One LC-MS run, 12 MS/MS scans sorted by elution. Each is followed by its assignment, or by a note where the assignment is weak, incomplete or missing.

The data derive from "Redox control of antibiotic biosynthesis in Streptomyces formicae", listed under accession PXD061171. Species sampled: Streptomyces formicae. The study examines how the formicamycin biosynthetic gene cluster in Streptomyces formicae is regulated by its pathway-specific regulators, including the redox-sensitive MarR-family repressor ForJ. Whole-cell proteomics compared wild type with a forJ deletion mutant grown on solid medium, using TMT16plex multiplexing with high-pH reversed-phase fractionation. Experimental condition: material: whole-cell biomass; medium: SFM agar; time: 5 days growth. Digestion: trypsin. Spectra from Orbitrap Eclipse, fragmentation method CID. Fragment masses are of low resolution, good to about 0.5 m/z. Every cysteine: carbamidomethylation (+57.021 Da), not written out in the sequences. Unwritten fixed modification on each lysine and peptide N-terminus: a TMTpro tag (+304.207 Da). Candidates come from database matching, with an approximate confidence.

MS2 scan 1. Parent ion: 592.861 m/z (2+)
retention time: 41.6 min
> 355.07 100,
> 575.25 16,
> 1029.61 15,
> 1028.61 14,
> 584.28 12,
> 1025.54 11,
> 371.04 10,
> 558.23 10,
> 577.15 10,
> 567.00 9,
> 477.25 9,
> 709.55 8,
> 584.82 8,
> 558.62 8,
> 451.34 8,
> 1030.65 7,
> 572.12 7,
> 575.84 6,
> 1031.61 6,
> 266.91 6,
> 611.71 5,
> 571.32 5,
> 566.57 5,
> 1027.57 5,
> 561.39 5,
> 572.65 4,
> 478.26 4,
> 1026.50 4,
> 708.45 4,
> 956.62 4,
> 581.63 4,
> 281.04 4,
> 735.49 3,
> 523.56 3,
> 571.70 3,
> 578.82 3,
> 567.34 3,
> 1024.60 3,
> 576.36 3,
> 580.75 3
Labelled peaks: no ion series assigned
Matches: none found

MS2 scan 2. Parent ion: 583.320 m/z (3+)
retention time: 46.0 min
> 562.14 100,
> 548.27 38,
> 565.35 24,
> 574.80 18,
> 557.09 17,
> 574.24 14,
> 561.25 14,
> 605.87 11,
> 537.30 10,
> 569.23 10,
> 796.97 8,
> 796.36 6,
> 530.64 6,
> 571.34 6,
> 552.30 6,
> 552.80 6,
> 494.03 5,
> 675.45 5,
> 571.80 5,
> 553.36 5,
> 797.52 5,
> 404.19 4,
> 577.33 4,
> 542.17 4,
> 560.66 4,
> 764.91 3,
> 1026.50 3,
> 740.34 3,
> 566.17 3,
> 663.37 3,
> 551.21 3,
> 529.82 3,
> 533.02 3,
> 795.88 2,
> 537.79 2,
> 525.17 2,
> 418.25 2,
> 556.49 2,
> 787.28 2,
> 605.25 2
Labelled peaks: no ion series assigned
Matches: not identified

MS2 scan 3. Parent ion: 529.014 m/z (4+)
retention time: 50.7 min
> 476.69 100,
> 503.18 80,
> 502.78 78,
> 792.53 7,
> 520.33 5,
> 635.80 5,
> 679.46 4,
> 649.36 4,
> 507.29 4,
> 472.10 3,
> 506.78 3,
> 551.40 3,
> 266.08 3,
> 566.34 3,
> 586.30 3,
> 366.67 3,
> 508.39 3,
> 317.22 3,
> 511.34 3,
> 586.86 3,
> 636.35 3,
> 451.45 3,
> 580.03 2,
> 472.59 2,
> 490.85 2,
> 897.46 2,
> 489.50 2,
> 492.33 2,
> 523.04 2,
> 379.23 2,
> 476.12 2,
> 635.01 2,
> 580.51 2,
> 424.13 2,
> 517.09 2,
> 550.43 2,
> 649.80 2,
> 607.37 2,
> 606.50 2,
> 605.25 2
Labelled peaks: no ion series assigned
Matches: no confident match

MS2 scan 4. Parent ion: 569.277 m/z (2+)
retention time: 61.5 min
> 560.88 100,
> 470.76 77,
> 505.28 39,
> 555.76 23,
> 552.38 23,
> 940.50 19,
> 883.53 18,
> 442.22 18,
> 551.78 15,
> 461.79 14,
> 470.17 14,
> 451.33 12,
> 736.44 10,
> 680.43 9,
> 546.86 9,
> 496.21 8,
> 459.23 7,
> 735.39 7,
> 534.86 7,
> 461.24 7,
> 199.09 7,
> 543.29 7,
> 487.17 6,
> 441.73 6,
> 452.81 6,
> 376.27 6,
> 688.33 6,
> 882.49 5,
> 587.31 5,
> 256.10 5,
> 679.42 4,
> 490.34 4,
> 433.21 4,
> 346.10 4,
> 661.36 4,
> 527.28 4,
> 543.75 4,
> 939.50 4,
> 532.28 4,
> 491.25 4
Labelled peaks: no ion series assigned
Matches: unassigned

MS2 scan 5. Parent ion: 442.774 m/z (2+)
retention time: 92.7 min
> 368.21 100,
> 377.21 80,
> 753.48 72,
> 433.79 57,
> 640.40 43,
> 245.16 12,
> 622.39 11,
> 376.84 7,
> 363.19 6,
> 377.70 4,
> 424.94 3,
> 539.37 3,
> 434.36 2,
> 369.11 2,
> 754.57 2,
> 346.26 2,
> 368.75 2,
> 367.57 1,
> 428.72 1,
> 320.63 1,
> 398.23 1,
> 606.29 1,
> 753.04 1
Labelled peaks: no ion series assigned
Matches: unknown

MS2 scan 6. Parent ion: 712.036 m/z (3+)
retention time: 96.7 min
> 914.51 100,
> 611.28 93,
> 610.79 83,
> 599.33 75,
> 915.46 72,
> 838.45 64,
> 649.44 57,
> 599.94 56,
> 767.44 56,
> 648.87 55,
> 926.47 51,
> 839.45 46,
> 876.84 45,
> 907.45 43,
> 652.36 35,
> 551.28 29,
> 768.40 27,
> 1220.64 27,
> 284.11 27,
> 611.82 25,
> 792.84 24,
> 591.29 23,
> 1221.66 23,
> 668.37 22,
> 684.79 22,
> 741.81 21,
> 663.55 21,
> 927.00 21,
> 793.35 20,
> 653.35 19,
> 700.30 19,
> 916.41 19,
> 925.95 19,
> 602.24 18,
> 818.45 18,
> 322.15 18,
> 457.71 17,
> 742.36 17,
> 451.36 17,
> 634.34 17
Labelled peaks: 322.15 is y2 | 551.28 is y4 | 599.33 is b8²⁺ | 611.28 is y10²⁺ | 634.34 is y5-H2O | 648.87 is b9²⁺ | 652.36 is y5 | 653.35 is y5 isotope | 668.37 is b3 | 684.79 is y11²⁺ | 741.81 is b10²⁺ | 767.44 is b4 | 768.40 is b4 isotope | 792.84 is b11²⁺ | 838.45 is y6 | 907.45 is b13²⁺ | 914.51 is b5 | 915.46 is b5 isotope | 1220.64 is y10 | 1221.66 is y10 isotope
Matches: {"AEYVFPDAVWTQTFR": "very strong, 99%"}
Elemental formula: C95[13C]7H145N21[15N]2O27; Calculated mass: 2133.0856 Da; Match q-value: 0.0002; Source protein: Methyltransferase domain-containing protein (KY5_1944c, A0A291Q5S7)

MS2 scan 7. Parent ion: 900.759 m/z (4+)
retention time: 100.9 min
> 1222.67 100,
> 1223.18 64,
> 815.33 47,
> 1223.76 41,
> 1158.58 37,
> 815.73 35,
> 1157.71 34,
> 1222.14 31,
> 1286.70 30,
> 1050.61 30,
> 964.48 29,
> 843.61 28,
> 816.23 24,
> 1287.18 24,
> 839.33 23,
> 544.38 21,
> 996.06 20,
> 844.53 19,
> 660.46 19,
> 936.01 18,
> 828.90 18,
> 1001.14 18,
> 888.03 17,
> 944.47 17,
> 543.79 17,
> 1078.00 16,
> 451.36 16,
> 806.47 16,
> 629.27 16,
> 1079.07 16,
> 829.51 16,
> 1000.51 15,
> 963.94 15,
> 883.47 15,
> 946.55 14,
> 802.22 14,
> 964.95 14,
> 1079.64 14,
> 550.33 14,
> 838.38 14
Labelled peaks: 544.38 is b3-H2O | 629.27 is y5 | 815.33 is y22³⁺ | 843.61 is y7 or b6 | 996.06 is y18²⁺ | 1157.71 is b9 | 1222.67 is y22²⁺ | 1286.70 is y24²⁺
Matches: {"AVSPLAWGAPENLVPVEVERPSPGLTEILVR": "weak, 45%"}

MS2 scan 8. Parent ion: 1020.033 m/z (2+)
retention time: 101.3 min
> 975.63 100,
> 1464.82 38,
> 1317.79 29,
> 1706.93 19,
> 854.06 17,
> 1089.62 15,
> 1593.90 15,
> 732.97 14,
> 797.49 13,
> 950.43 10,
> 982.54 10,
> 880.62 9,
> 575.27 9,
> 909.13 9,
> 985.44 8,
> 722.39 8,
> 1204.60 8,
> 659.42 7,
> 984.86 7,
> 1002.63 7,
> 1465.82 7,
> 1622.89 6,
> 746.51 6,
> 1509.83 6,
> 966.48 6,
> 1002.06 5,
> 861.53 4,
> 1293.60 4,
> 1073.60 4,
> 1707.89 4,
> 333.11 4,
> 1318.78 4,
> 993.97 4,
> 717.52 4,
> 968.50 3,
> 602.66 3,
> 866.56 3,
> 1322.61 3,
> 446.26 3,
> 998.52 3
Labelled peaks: no ion series assigned
Matches: no peptide assigned

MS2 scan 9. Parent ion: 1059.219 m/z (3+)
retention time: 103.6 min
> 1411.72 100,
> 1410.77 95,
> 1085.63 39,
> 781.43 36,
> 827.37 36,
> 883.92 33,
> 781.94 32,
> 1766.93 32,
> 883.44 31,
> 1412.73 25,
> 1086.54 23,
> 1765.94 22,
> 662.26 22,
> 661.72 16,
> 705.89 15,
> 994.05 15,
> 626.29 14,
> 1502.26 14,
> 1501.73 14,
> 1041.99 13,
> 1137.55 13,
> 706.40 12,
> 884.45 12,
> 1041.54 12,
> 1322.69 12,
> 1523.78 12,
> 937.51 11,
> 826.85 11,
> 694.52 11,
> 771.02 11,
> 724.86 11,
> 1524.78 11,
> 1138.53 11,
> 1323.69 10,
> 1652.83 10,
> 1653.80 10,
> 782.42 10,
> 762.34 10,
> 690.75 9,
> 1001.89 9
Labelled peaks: 705.89 is y12²⁺ | 762.34 is y13²⁺ | 827.37 is b14²⁺ | 883.92 is b15²⁺ | 937.51 is b6 | 1085.63 is y9 | 1086.54 is y9 isotope | 1137.55 is b8 | 1138.53 is b8 isotope | 1322.69 is b11 | 1323.69 is b11 isotope | 1410.77 is y12 | 1411.72 is y12 isotope | 1501.73 is b26²⁺ | 1523.78 is y13 | 1524.78 is y13 isotope | 1652.83 is b14 | 1653.80 is b14 isotope | 1765.94 is b15
Matches: {"FTAELAEAGGAGCILPDLPVQESALWR": "weak, 60%"}

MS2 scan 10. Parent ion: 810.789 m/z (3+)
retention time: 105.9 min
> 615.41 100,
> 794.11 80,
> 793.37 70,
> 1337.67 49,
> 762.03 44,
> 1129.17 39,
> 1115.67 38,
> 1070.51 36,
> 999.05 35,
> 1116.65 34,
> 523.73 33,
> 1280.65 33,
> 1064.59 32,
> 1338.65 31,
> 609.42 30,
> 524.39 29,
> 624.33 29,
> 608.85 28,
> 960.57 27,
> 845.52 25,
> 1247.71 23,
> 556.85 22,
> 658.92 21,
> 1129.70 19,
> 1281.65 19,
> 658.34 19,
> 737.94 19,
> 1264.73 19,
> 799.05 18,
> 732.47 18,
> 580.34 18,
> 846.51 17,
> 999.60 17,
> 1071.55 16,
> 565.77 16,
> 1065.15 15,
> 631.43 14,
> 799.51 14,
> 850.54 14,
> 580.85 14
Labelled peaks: 580.34 is b9²⁺ | 608.85 is b10²⁺ | 631.43 is y5 | 658.34 is b11²⁺ | 732.47 is y6 | 793.37 is b14²⁺ | 845.52 is y7 | 1064.59 is b19²⁺ | 1115.67 is y10 | 1116.65 is y10 isotope
Matches: {"AELAGDQGLGVGNVLTTLLER": "weak, 60%"}

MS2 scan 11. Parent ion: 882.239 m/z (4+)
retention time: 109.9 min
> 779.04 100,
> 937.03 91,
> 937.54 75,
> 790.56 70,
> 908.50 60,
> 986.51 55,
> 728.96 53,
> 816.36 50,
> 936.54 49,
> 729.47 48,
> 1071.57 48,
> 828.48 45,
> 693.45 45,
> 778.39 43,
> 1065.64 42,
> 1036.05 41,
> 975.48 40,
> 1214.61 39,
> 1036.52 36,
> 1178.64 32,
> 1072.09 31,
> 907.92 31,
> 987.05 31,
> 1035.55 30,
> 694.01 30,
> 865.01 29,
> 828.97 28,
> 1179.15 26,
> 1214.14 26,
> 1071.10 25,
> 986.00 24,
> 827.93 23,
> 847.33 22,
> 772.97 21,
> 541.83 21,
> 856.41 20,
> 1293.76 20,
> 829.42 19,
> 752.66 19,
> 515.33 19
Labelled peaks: 515.33 is b8²⁺ | 828.97 is y16²⁺ | 907.92 is y18²⁺ | 936.54 is y19²⁺ | 986.00 is y20²⁺ | 1036.05 is y21²⁺ | 1071.57 is y22²⁺ | 1178.64 is y24²⁺ | 1214.14 is y25²⁺
Matches: {"VAAEGPLSAADVAVVGSALAEGLVAVHEAGVVHR": "strong, 90%"}
Elemental formula: C149[13C]7H258N42[15N]2O48; Calculated mass: 3524.9276 Da; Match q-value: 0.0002; Source protein: Putative serine/threonine protein kinase (KY5_1337, A0A291Q4C5)

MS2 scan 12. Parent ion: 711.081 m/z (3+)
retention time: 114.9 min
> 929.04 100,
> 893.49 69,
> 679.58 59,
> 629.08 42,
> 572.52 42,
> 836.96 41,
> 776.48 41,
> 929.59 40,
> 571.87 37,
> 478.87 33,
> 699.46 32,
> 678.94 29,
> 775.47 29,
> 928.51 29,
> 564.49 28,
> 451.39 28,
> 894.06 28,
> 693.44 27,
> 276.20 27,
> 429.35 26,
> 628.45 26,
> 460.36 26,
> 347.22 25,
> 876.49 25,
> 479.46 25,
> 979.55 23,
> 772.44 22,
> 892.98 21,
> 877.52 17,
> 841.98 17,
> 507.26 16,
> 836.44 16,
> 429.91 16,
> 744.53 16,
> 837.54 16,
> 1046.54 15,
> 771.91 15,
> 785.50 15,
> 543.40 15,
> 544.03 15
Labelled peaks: 276.20 is y2 | 347.22 is y3 | 429.35 is b6²⁺ | 460.36 is y4 | 478.87 is b7²⁺ | 543.40 is b8²⁺ or b3-NH3 | 571.87 is b9²⁺ | 628.45 is b10²⁺ | 678.94 is b11²⁺ | 744.53 is b5 | 771.91 is b13²⁺ | 775.47 is y7 | 836.96 is b14²⁺ | 876.49 is y8 | 877.52 is y8 isotope | 893.49 is b15²⁺ | 929.04 is b16²⁺ | 1046.54 is y10
Matches: {"AIAALLVEGLTDAEIATR": "strong, 90%"}
Elemental formula: C88[13C]7H164N22[15N]2O30; Calculated mass: 2130.2221 Da; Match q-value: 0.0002; Source protein: Regulatory protein (KY5_4239c, A0A291QCN5)